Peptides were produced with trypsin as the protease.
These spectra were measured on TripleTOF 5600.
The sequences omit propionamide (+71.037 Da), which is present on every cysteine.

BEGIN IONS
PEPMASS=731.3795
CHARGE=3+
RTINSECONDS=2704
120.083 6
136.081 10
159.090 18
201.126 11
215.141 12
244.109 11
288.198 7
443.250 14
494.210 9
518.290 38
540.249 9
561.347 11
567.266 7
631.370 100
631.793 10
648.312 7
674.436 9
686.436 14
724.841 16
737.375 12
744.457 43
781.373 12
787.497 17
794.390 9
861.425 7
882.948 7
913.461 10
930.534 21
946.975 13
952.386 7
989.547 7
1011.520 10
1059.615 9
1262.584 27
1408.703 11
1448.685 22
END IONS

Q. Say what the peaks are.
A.
ion	m/z
y2	288.198
y4	518.290
y5	631.370
y6	744.457
y7	930.534
y11	1408.703
y14++	882.948
y15++	946.975
y16++	1011.520
b10++	567.266
b11	1262.584
b11++	631.793
b12	1448.685
b12++	724.841
b13++	781.373
imm. W	159.090

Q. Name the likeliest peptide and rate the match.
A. GLEQVEKGYEEWLLTEIR (high)

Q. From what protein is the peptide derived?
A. Alpha-actinin-3 (A0A8C4FFA3), residues 358 to 375; number of other genes with the same peptide: 9.

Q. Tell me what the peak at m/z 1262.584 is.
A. m/z 1262.584 is due to b11, that is, the first 11 residues (GLEQVEKGYEE), charge 1+.

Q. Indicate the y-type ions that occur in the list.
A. y2, y4, y5, y6, y7, y11, y14, y15 and y16.